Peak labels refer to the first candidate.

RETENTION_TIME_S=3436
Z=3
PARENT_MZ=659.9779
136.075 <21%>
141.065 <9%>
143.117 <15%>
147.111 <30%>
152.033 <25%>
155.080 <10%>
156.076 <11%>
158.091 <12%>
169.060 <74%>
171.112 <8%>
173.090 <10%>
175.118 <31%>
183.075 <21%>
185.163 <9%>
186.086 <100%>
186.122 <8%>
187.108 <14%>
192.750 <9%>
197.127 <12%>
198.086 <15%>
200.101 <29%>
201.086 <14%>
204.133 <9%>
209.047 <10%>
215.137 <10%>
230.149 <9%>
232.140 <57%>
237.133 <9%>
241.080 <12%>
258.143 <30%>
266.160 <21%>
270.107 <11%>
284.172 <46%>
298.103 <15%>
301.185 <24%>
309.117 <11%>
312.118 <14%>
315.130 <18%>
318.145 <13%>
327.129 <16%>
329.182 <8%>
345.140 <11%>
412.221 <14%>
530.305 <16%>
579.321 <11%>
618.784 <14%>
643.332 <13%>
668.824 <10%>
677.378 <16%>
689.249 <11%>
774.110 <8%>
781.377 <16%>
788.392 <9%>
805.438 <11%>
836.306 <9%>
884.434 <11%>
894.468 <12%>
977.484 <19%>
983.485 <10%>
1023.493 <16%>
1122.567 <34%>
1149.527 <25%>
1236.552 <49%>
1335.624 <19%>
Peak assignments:
* 147.11 = y(1)
* 284.17 = y(2)
* 530.31 = y(4)
* 677.38 = y(5)
* 805.44 = y(6)
* 977.48 = y(8)
* 1149.53 = y(10)
* 1236.55 = y(11)
* 618.78 = y(11)^2+
* 1335.62 = y(12)
* 186.09 = b(2)
* 315.13 = b(3)
* 266.16 = y(2)-H2O
* 169.06 = b(2)-NH3
* 298.10 = b(3)-NH3
* 158.09 = a(2)
* 258.14 = internal SGI
* 329.18 = internal ASGI
* 345.14 = internal EASG
Top candidate: GQEASGIVSGDGDQFFVHK (confidence 99%)
Formula: C86H128N24O30
Precursor mass error: -5.5 ppm
Protein's organism: Nitrospira moscoviensis
Order taken from the database: G1-Q2, A4-I7, G10-D11, G12-D13, F16-V17

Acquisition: Sample organism: Nitrospira moscoviensis. Conditions of this sample: run type: fraction series; strain: M-1; genome: NZ_CP011801.1; material: cells; medium: NOB mineral salts medium with nitrite; setting: membrane bioreactor, steady state; extract: soluble protein fraction, high pH reversed-phase fractionated; fraction: high pH fraction 3. The protease here was trypsin. Spectra from Q Exactive.